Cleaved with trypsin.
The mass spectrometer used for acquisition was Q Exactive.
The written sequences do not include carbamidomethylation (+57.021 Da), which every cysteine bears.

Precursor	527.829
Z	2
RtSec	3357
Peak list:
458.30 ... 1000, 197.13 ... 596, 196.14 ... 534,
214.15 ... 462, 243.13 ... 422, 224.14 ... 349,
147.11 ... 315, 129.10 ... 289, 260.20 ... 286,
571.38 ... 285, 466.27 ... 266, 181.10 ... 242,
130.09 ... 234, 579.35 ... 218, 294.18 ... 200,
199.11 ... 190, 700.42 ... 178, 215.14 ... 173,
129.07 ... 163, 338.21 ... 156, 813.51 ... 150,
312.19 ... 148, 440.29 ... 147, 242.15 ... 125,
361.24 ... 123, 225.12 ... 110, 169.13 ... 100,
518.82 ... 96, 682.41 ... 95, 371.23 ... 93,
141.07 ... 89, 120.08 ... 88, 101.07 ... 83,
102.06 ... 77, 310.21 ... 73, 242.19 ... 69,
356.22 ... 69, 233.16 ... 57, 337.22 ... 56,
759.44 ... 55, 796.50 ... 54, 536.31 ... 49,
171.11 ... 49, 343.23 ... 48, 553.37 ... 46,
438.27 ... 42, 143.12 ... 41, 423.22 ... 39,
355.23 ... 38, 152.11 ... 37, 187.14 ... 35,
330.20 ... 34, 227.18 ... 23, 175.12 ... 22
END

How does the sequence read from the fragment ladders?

The precursor's neutral mass is 1053.643 Da, given m/z 527.829 and charge 2+.

From a start of water plus a proton (19.018), the y ions read from the C-terminal end:
y1 147.11: +128.09 = K
y2 260.20: +113.09 = L/I
y3 361.24: +101.04 = T
y4 458.30: +97.06 = P
y5 571.38: +113.08 = L/I
y6 700.42: +129.04 = E
y7 813.51: +113.09 = L/I
The last y ion falls 241.14 short of MH+, which corresponds to tentatively L/I + Q, order unknown

b-ion series, N-terminus onward, starting at 1.007 (a proton):
b2 242.15: +241.14 = tentatively L/I + Q, order unknown
b3 355.23: +113.08 = L/I

That gives (241.14 Da)LELPTLK; these steps do not settle the rest. Mass does not tell L from I, so L stands for either.

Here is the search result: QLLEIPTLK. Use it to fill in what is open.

- QL: calculated 241.143, observed 241.14
The whole peptide comes to 1053.643 Da, against 1053.643 measured.

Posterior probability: 99%
Interpreted peaks: y4 = 458.30, internal TL-H2O = 197.13, a2 = 214.15, internal LE = 243.13, b2-H2O = 224.14, y1 = 147.11, y1-H2O = 129.10, y2 = 260.20, y5 = 571.38, b4-H2O = 466.27, internal PT-H2O = 181.10, y1-NH3 = 130.09, b5-H2O = 579.35, internal IPT-H2O = 294.18, internal PT = 199.11, y6 = 700.42, internal TL = 215.14, b3-NH3 = 338.21, y7 = 813.51, internal IPT = 312.19, y4-H2O = 440.29, b2 = 242.15, y3 = 361.24, b2-NH3 = 225.12, parent-H2O++ = 518.82, y6-H2O = 682.41, a1 = 101.07, immonium E = 102.06, y2-H2O = 242.19, internal LLE = 356.22, b3-H2O = 337.22, internal PT-CO = 171.11, y3-H2O = 343.23, y5-H2O = 553.37, b3 = 355.23, internal TL-CO = 187.14, internal LL = 227.18